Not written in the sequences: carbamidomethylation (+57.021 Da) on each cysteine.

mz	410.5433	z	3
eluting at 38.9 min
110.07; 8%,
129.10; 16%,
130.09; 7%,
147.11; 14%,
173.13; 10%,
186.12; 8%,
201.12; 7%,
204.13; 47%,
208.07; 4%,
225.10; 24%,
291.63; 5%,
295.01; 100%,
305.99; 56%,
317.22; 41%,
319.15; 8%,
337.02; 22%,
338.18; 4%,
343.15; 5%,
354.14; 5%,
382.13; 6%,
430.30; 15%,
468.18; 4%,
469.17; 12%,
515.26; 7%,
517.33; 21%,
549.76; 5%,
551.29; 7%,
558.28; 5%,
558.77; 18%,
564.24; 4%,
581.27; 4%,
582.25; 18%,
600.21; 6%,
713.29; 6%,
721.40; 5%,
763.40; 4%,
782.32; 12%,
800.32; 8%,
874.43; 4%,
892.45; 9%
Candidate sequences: {"ISHQ[+0.9840]DMSLLGK": "firm"}
Chemical formula: C52H88N14O18S
Theoretical neutral mass: 1228.6122 Da
Explained intensity: 60%
Backbone bonds with an ion: 10 of 10
Protein: Interleukin-20 receptor subunit alpha (IL20RA, Q9UHF4)
Position in protein: 322-332
Taxon: Homo sapiens
Observed mass: 1228.608 Da
Stretches of unproven order: none
Peak assignments:
y1: 147.11
y2: 204.13
y3: 317.22
y4: 430.30
y5: 517.33
y7: 763.40
y8: 892.45
y9²⁺: 515.26
y10²⁺: 558.77
b2: 201.12
b3: 338.18
b5: 582.25
b5²⁺: 291.63
b6: 713.29
b7: 800.32
y1-H2O: 129.10
y1-NH3: 130.09
y2-H2O: 186.12
y8-H2O: 874.43
y10-H2O²⁺: 549.76
b5-H2O: 564.24
b7-H2O: 782.32
a2: 173.13
int SH: 225.10
int SHQ[+0.9840]: 354.14
int HQ[+0.9840]D: 382.13
int SHQ[+0.9840]D: 469.17
Imm-H: 110.07

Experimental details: Taxon: Homo sapiens. Protein digestion was performed with trypsin. Peptides were fragmented with HCD.